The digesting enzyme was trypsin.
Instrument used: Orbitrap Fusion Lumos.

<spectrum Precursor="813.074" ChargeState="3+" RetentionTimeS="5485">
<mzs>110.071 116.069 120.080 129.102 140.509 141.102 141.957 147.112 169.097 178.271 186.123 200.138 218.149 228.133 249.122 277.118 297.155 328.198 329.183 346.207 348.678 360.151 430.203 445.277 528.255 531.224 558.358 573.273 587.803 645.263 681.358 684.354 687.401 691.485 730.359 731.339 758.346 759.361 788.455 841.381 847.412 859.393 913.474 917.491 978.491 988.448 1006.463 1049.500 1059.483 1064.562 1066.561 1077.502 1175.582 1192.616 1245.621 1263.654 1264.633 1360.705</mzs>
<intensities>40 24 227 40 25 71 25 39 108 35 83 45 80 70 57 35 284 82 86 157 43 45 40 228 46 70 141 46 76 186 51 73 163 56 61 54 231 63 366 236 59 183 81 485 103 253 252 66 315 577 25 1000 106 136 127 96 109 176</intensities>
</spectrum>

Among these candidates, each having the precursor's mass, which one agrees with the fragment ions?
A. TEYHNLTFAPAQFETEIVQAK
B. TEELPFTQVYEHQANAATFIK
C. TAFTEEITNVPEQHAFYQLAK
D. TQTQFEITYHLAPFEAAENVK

A; TEYHNLTFAPAQFETEIVQAK. b and y ion matches: 19 for A, 1 for B, 2 for C and 1 for D.

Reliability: 99%
Peak annotations: [(147.112, "y1"), (218.149, "y2"), (346.207, "y3"), (445.277, "y4"), (558.358, "y5"), (687.401, "y6"), (788.455, "y7"), (917.491, "y8"), (1064.562, "y9"), (1192.616, "y10"), (1263.654, "y11"), (1360.705, "y12"), (531.224, "b4"), (645.263, "b5"), (758.346, "b6"), (859.393, "b7"), (430.203, "b7(2+)"), (1006.463, "b8"), (1077.502, "b9"), (129.102, "y1-H2O"), (200.138, "y2-H2O"), (328.198, "y3-H2O"), (329.183, "y3-NH3"), (1175.582, "y10-NH3"), (587.803, "y10-H2O(2+)"), (841.381, "b7-H2O"), (988.448, "b8-H2O"), (1059.483, "b9-H2O"), (1049.500, "a9"), (141.102, "internal-AP-CO"), (169.097, "internal-AP"), (228.133, "internal-NL"), (249.122, "internal-TF"), (277.118, "internal-FE"), (297.155, "internal-PAQ"), (528.255, "internal-YHNL"), (110.071, "imm. H"), (120.080, "imm. F")]